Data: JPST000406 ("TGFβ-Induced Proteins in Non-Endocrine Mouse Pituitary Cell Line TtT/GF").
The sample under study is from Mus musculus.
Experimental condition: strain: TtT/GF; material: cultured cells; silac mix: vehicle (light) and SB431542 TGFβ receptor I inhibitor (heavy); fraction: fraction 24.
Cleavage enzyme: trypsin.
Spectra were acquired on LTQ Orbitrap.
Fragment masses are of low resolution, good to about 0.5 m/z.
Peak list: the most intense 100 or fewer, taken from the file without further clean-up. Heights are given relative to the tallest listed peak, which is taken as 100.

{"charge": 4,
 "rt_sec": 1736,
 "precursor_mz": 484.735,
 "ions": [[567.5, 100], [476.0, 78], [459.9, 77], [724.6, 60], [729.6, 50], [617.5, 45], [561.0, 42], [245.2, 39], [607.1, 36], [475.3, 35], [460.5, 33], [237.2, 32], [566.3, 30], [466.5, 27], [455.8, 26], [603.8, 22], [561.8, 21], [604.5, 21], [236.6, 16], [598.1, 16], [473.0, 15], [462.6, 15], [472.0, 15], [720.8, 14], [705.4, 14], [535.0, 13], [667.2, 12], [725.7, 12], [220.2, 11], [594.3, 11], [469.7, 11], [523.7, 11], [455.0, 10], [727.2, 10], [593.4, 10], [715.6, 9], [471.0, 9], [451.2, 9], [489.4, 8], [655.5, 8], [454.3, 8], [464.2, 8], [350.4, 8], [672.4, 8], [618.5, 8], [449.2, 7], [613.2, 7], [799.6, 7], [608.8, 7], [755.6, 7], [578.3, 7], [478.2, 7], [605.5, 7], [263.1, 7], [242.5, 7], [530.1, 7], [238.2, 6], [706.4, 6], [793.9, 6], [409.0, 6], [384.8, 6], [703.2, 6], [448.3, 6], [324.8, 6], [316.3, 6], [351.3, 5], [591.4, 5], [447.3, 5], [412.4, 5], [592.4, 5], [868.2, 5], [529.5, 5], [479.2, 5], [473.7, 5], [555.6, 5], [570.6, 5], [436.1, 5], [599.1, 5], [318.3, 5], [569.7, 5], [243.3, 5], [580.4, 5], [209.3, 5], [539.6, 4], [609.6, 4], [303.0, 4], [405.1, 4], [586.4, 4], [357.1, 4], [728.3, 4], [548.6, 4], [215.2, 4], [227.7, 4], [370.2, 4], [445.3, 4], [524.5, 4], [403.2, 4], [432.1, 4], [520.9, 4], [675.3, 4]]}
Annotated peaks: 318.3 y2 | 489.4 y4 | 245.2 y4^2 | 604.5 y5 | 466.5 y8^2 | 535.0 y9^2 | 607.1 y11^2 | 729.6 y13^2 | 567.5 y15^3 | 237.2 b2 | 350.4 b3 | 593.4 b5 | 561.0 b10^2 | 617.5 b11^2 | 667.2 b12^2 | 598.1 y11-H2O^2 | 715.6 b13-H2O^2 | 209.3 a2 | 724.6 b13^2 or b6 | 605.5 y5 isotope
Leading candidate: VHLENMGSHDIVDGNHR[Label:13C(6)], 99%
Modifications: a heavy SILAC label on R17 | Theoretical neutral mass: 1934.9113 Da | Explained intensity: 40% | Backbone bonds with an ion: 12 of 16 | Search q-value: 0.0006